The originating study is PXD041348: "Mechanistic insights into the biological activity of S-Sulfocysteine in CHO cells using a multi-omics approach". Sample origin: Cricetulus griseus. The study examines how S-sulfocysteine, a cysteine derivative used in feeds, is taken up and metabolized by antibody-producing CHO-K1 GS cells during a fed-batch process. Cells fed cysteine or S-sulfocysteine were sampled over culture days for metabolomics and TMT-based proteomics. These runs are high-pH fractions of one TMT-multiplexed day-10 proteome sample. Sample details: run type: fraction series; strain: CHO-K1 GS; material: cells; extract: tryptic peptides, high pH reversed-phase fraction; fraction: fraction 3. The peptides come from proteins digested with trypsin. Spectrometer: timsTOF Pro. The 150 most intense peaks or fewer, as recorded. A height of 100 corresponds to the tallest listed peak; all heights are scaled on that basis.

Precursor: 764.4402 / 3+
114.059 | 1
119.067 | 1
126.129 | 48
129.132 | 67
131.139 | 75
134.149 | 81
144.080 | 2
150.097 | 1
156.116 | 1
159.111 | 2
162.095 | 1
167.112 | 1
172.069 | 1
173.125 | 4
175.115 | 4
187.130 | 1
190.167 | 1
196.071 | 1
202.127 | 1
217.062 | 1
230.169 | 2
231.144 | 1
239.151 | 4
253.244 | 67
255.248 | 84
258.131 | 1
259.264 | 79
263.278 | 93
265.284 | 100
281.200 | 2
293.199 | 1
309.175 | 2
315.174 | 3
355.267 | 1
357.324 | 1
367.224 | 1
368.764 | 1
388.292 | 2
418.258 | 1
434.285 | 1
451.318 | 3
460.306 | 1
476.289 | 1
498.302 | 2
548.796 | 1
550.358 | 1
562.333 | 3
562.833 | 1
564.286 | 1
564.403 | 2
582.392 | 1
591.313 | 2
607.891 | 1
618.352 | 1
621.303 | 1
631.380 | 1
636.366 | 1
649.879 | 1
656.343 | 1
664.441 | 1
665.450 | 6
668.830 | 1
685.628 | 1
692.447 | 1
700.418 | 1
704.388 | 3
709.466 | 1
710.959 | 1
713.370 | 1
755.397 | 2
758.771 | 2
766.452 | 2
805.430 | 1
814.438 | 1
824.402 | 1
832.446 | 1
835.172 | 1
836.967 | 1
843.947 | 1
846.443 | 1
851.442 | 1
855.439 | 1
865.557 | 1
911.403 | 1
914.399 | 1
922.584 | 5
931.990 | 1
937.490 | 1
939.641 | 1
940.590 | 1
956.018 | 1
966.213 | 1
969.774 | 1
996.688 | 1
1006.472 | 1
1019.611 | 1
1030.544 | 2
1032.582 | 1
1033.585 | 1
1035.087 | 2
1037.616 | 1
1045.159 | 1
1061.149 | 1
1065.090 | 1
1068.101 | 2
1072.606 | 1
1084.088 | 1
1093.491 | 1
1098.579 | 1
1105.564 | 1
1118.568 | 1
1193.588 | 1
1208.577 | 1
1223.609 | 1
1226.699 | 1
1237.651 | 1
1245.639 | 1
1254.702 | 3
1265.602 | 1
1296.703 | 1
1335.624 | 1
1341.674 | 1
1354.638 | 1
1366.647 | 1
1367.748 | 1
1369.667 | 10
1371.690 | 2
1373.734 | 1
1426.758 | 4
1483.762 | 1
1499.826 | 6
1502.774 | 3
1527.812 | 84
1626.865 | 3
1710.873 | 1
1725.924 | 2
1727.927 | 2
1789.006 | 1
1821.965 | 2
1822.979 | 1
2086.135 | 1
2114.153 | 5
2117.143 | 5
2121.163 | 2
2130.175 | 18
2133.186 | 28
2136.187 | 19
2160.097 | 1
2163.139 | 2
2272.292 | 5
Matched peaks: 451.318 = y1; 564.403 = y2; 665.450 = y3; 865.557 = y5; 922.584 = y6; 1037.616 = y7; 1296.703 = y9; 713.370 = y10++; 498.302 = b3++; 562.333 = b4++; 1254.702 = b5; 1426.758 = b7; 1527.812 = b8; 1626.865 = b9; 1727.927 = b10; 434.285 = y1-NH3; 1019.611 = y7-H2O; 704.388 = y10-H2O++; 755.397 = b8-H2O++; 805.430 = b9-NH3++; 1710.873 = b10-NH3; 855.439 = b10-H2O++; 1226.699 = a5; 758.771 = parent-NH3+++; 126.129 = reporter; 129.132 = reporter; 131.139 = reporter; 134.149 = reporter; 562.833 = b4++ isotope
Call: (tmtpro)-K(tmtpro)EEQMDGTVTLK(tmtpro)
Est. probability: 99%
Chemical formula: C81[13C]21H174N18[15N]6O31S
Mass error: -1.6 ppm
Share of listed intensity explained: 38%
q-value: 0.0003
From protein: DNA damage-binding protein 1 (Ddb1, A0A9J7FL88)
Location: 299-310
Cleavage: one end was not made by the enzyme